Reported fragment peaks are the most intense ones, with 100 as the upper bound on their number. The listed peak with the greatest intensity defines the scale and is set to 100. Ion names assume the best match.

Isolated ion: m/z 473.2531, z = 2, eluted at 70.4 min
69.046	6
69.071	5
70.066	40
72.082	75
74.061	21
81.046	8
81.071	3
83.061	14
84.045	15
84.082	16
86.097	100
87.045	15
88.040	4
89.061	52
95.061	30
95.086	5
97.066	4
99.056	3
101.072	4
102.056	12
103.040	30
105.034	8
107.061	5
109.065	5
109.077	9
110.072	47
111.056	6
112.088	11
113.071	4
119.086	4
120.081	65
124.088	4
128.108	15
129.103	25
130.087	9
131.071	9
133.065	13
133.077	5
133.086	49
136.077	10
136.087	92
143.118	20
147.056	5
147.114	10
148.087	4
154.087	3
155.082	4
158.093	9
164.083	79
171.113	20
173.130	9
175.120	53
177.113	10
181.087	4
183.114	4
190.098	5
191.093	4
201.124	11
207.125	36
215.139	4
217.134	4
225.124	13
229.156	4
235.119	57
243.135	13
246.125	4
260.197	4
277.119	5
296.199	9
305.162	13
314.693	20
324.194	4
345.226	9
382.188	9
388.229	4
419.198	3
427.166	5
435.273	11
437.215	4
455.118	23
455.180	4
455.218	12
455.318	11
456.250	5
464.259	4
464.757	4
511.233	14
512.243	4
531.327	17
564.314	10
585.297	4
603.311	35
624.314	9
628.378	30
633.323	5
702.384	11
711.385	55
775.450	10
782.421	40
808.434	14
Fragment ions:
- y1 +R, 175.120
- y3 +IF, 435.273
- y4 +E, 564.314
- y5 +F, 711.385
- y6 +A, 782.421
- b1 +[+26.0157]-H, 164.083
- b2 +A, 235.119
- b3 +F, 382.188
- b4 +E, 511.233
- b5 +I, 624.314
- y1-NH3, 158.093
- y2-NH3, 305.162
- a1, 136.087
- a2, 207.125
- int(EI-CO), 215.139
- int(EI-H2O), 225.124
- int(EI), 243.135
- int(FE), 277.119
- imm E-H2O, 84.045
- imm L/I, 86.097
- imm E, 102.056
- imm H, 110.072
- imm R-NH3, 112.088
- imm F, 120.081
Peptide call: [+26.0157]-HAFEIFR
Conf.: 0.75
Measured neutral mass: 944.492 Da

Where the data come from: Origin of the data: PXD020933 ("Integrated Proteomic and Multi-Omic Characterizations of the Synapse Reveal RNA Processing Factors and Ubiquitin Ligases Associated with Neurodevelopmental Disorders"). Species in the dataset: Homo sapiens and Mus musculus. Experimental condition: material: cortex; genotype: wild type; treatment: immunoprecipitation with anti-CUL3; time: adult; extract: immunoprecipitate. The digesting enzyme was trypsin. Fragment spectra were generated by HCD and measured on Q Exactive.